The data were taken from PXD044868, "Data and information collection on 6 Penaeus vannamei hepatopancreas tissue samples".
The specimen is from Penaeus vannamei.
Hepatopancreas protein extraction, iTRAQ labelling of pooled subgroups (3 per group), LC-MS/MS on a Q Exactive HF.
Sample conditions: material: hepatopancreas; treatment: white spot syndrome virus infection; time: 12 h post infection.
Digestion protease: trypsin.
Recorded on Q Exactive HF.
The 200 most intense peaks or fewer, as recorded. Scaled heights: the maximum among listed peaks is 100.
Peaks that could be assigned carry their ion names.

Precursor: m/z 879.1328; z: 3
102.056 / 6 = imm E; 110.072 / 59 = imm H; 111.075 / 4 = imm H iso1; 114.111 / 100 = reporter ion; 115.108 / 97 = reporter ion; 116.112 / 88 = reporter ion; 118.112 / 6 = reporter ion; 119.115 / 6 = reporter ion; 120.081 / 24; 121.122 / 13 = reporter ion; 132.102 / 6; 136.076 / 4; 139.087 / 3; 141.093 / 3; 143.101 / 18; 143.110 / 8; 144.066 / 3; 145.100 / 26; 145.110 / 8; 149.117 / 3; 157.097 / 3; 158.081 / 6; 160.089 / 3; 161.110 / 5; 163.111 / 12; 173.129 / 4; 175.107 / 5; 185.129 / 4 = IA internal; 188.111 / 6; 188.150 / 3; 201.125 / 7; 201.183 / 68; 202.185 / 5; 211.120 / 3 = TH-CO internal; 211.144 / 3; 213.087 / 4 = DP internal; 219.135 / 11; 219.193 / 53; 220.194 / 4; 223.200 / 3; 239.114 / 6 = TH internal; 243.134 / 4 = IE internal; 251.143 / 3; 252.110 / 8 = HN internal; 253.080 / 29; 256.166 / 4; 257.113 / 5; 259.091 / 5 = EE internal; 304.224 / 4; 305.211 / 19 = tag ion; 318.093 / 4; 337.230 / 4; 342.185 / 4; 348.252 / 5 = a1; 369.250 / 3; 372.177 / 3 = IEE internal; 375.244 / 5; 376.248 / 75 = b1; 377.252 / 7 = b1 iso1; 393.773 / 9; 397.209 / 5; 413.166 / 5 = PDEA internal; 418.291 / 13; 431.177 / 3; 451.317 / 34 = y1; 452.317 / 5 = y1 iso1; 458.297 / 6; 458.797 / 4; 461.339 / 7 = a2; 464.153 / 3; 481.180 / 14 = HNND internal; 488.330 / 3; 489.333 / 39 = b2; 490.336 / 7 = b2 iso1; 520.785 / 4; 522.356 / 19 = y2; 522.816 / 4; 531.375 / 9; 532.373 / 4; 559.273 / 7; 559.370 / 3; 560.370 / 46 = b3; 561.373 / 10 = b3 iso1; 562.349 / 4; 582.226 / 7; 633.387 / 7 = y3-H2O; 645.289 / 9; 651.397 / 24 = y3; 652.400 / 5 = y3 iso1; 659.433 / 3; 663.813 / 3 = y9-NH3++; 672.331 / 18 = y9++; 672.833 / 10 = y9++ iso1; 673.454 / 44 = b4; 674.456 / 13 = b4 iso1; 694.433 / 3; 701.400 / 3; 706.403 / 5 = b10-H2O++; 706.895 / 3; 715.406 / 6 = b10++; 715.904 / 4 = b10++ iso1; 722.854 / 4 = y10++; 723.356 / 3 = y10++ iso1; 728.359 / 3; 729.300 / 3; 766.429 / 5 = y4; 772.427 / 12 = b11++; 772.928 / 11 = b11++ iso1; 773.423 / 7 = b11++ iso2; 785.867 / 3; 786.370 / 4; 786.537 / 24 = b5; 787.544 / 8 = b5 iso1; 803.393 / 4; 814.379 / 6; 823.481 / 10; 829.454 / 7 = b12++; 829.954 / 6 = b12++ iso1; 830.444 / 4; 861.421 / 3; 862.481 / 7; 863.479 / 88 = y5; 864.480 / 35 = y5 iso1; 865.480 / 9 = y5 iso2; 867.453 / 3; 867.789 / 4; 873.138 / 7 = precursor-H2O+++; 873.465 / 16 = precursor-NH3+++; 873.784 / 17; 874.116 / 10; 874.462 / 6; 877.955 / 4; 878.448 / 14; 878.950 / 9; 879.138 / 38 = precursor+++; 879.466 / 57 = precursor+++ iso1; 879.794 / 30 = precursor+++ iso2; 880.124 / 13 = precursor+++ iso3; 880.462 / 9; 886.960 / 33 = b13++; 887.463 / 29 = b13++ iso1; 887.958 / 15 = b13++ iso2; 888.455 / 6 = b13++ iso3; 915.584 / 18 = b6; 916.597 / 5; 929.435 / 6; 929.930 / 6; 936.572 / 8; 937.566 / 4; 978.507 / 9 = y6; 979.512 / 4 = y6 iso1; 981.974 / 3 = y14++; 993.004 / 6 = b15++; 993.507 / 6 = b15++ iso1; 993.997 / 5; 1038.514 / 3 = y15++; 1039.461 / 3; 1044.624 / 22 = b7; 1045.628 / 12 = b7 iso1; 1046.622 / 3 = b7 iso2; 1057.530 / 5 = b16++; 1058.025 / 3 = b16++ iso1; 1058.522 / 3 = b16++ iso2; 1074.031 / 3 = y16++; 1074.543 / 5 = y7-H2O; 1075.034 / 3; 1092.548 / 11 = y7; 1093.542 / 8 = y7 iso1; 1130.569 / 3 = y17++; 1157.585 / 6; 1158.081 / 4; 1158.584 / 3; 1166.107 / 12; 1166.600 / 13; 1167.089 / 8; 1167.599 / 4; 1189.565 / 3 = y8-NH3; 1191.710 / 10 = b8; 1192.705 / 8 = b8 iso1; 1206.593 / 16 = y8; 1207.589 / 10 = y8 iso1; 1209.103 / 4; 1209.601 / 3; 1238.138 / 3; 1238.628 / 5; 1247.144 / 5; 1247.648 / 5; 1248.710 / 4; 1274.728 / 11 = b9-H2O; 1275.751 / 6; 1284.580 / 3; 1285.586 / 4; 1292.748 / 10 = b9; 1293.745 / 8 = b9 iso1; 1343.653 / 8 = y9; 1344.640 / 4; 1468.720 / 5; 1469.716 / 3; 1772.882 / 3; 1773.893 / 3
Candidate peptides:
1. (+304.21)-AIAIIEEFTHNNDPDEAK(+304.21) (confidence 99%)
Modified residues: an iTRAQ 8-plex tag on the N-terminus and an iTRAQ 8-plex tag on K18
Calculated monoisotopic mass: 2634.3751 Da
Precursor error: +0.6 ppm
Intensity explained: 67%
Cleavages seen: 17 of 17
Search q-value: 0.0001